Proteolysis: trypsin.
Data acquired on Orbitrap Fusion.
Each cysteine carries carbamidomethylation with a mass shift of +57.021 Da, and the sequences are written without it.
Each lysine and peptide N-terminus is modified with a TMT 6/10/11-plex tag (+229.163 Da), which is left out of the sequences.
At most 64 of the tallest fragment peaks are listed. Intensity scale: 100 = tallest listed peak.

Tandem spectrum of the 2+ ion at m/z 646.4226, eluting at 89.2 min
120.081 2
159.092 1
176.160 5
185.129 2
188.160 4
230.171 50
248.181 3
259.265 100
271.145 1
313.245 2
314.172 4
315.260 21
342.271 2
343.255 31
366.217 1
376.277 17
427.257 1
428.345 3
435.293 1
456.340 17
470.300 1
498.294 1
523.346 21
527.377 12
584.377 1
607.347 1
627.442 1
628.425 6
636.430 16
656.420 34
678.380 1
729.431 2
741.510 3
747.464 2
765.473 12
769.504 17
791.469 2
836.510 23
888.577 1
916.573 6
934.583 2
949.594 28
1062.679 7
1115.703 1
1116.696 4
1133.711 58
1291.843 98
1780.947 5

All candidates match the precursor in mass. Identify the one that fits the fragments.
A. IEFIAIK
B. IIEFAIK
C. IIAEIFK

IIAEIFK, candidate C. Ion types: b and y; matched: 4 for A, 6 for B and 12 for C.

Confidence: very strong, 99%
Ion assignments: imm(F) = 120.081, int IA = 185.129, cleaved tag = 230.171, int IAE = 314.172, a1 = 315.260, b1 = 343.255, y1 = 376.277, int IAEI = 427.257, a2 = 428.345, b2 = 456.340, y2 = 523.346, b3 = 527.377, a4 = 628.425, y3 = 636.430, b4 = 656.420, a5 = 741.510, y4-H2O = 747.464, y4 = 765.473, b5 = 769.504, y5 = 836.510, a6 = 888.577, b6 = 916.573, y6 = 949.594, parent = 1291.843